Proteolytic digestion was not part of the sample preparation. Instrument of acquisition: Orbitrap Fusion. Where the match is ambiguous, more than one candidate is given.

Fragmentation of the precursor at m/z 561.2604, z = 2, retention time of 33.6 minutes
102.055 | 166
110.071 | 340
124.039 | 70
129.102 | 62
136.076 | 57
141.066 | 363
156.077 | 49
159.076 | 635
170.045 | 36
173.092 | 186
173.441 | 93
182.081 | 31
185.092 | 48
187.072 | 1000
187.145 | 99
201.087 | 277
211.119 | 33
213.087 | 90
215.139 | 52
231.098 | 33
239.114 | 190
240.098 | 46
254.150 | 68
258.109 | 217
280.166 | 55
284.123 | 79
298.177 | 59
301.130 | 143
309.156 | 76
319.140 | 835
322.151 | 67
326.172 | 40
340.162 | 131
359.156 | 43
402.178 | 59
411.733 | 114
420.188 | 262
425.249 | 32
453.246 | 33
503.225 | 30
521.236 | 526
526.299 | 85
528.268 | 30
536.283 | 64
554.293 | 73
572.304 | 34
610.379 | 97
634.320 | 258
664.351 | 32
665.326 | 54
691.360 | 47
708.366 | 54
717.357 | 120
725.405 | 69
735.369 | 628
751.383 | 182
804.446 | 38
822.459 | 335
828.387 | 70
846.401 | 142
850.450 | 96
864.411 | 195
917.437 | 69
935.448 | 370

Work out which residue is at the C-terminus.
Tyrosine, written Y.

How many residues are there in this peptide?
Residue count: 10.

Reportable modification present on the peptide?
No, none to report.

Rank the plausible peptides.
GEAETITTHY 99%

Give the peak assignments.
187.072 b2
319.140 y2
159.076 a2
735.369 y6
521.236 y4
935.448 y8
110.071 Imm-H
201.087 int(EA)
420.188 y3
634.320 y5
258.109 b3
864.411 y7
239.114 int(TH)
173.092 int(EA-CO)
102.055 Imm-E
301.130 y2-H2O
846.401 y7-H2O
340.162 int(TTH)
717.357 y6-H2O
187.145 int(TI-CO)
213.087 int(ET-H2O)
917.437 y8-H2O
322.151 int(TTH-H2O)
402.178 y3-H2O
136.076 Imm-Y
215.139 int(TI)
240.098 b3-H2O
211.119 int(TH-CO)
453.246 int(ITTH)
231.098 int(ET)
182.081 y1
503.225 y4-H2O

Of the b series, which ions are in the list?
b2 and b3.

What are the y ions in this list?
y1, y2, y3, y4, y5, y6, y7 and y8.

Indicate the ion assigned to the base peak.
Ion b2 is the peak at m/z 187.072: the first 2 residues (GE), charge 1+.

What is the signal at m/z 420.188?
m/z 420.188, ion y3, the last 3 residues (THY), charge 1+.